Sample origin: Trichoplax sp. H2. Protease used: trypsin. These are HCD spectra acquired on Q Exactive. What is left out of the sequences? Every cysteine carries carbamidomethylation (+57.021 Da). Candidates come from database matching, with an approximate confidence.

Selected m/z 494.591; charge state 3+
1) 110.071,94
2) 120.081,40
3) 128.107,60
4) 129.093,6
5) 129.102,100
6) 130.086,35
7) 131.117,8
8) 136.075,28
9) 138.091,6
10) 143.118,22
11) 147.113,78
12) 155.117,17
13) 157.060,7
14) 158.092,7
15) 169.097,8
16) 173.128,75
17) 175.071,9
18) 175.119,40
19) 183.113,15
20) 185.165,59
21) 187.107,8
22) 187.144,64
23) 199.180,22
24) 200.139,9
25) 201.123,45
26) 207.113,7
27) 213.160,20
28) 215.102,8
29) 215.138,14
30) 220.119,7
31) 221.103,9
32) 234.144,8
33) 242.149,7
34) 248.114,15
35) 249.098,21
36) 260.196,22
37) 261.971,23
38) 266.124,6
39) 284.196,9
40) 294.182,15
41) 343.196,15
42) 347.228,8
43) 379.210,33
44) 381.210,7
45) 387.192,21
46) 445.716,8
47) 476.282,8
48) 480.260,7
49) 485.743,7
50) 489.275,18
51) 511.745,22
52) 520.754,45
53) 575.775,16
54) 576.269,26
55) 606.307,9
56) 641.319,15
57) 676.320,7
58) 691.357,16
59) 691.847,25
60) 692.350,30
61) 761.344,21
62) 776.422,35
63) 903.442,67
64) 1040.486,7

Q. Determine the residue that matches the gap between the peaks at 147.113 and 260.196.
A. The match is leucine or isoleucine (L/I): gap 113.083, residue mass 113.084.

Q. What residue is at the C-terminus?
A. It is lysine (K).

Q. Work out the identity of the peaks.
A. immonium H (110.07) | y1-H2O (129.10) | y1-NH3 (130.09) | y1 (147.11) | a2 (173.13) | b2-H2O (183.11) | internal TI-CO (187.14) | b2 (201.12) | internal TI (215.14) | internal IQ (242.15) | y2 (260.20) | internal QH (266.12) | internal TIQ (343.20) | y3 (347.23) | internal IQH (379.21) | y10-H2O++ (511.75) | y10++ (520.75) | y11-H2O++ (575.78) | y11-NH3++ (576.27) | y12++ (641.32) | y7 (691.36) | y13++ (691.85) | y13++ isotope (692.35) | y9 (903.44) | y10 (1040.49)

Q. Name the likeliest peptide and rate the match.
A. {"VTIQHPDSAGESLK": "secure"}